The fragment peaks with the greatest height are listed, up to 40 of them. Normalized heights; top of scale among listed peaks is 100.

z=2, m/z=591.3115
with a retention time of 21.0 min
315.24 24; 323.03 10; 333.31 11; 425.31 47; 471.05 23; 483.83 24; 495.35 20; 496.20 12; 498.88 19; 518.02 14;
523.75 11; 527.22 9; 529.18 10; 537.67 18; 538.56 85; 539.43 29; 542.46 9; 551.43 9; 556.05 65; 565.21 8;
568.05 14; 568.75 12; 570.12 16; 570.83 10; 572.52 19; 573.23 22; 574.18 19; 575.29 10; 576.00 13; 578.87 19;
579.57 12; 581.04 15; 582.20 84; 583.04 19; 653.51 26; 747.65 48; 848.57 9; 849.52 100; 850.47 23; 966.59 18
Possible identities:
1. SSSAPVASPNVR(+10) | medium, 70%
Precursor neutral mass: 1180.608 Da
Peak labels: 315.24 (b4-H2O), 333.31 (b4), 425.31 (y8²⁺), 495.35 (y4), 529.18 (b6), 653.51 (y6), 849.52 (y8), 850.47 (y8 M+1)

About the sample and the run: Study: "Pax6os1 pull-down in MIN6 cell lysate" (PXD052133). The sample material stems from Mus musculus. The enzyme used for digestion was trypsin. How were the spectra acquired? On Orbitrap Fusion, using CID. Expect fragment mass errors of up to 0.5 m/z.